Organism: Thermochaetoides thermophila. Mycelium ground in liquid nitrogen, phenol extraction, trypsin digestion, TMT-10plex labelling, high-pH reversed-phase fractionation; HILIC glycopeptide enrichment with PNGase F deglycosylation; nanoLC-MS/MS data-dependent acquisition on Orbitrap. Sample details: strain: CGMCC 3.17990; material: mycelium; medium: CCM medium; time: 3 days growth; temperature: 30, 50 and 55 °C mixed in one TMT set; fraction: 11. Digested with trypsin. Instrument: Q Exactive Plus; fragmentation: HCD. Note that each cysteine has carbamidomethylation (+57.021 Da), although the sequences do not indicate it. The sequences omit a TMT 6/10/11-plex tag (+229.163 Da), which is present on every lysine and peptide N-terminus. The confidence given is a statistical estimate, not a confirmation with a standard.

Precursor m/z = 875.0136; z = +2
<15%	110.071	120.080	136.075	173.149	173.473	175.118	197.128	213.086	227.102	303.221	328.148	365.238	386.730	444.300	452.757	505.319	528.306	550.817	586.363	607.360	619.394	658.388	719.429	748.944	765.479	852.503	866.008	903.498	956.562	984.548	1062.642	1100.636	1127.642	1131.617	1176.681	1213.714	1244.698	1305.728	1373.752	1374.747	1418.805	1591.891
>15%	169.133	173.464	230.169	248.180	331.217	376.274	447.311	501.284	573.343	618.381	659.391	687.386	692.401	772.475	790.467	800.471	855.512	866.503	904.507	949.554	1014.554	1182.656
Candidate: TLENLPSFLEK - 0.99
Modified residues: only the fixed ones; Formula: C75[13C]8H135N15[15N]2O23; Calculated mass: 1748.0126 Da; Mass error: +0.0 ppm; Cleavages seen: 10 of 10; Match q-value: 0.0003; Source protein: Protein CMS1 (CSM1, G0S1B3); Position in protein: 96-106; Protein's organism: Chaetomium thermophilum; Neutral mass: 1748.013 Da; Residues the ladder does not order: none
Ion assignments: [(949.554, "y6"), (659.391, "a4"), (687.386, "b4"), (230.169, "whole tag"), (800.471, "b5"), (376.274, "y1"), (573.343, "b3"), (866.503, "precursor-NH3 2+"), (772.475, "a5"), (331.217, "b1"), (505.319, "y2"), (120.080, "immonium F"), (444.300, "b2"), (866.008, "precursor-H2O 2+"), (1176.681, "y8"), (1062.642, "y7"), (1305.728, "y9"), (852.503, "y5"), (956.562, "a7"), (303.221, "a1"), (1131.617, "b8"), (765.479, "y4"), (1244.698, "b9"), (1418.805, "y10"), (984.548, "b7"), (1374.747, "b10 13C"), (1373.752, "b10")]